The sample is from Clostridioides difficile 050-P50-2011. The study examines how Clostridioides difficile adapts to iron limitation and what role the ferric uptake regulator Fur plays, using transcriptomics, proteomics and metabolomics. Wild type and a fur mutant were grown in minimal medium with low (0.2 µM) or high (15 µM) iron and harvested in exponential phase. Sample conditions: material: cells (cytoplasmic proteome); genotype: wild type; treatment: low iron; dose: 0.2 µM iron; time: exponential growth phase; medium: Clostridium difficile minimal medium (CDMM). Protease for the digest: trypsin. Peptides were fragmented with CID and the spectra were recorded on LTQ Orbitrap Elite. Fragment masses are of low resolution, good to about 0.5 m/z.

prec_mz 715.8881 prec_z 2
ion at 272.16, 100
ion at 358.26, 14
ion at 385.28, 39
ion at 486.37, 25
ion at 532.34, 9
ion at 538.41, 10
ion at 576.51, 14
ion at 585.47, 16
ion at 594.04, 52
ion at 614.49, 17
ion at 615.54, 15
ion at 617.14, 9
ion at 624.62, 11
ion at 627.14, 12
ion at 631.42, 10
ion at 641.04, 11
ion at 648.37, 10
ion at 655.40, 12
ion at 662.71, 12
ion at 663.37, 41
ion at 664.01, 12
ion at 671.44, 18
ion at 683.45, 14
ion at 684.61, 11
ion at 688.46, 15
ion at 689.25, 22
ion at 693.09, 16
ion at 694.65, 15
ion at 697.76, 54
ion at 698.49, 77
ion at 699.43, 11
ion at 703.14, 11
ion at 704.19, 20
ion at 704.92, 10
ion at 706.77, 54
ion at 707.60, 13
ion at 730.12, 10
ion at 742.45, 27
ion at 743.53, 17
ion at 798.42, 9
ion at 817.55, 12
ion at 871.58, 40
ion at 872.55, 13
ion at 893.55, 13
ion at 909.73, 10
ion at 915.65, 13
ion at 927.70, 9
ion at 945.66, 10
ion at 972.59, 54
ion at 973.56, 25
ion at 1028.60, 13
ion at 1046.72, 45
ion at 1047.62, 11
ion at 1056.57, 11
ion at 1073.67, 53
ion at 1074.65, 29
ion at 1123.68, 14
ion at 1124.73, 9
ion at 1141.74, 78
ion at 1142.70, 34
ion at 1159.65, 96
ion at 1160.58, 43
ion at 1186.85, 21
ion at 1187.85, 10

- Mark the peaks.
  y2 = 272.16; b3 = 358.26; y3 = 385.28; y4 = 486.37; a5 = 532.34; y10++ = 594.04; y5 = 614.49; b6-H2O = 671.44; precursor-H2O++ = 706.77; y6 = 742.45; b7 = 817.55; y7 = 871.58; y7 13C = 872.55; b8 = 945.66; y8 = 972.59; y8 13C = 973.56; b9-H2O = 1028.60; b9 = 1046.72; b9 13C = 1047.62; y9-NH3 = 1056.57; y9 = 1073.67; y9 13C = 1074.65; b10-H2O = 1141.74; b10-H2O 13C = 1142.70; b10 = 1159.65; b10 13C = 1160.58; y10 = 1186.85; y10 13C = 1187.85

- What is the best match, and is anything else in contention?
  1) MLLTTEQQTIPR, secure, 99%

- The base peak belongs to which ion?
  The ion y2 accounts for m/z 272.16: the last 2 residues (PR), charge 1+.

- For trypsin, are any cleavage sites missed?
  No, none.

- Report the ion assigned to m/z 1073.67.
  m/z 1073.67 is assigned as y9, that is, the last 9 residues (TTEQQTIPR), charge 1+.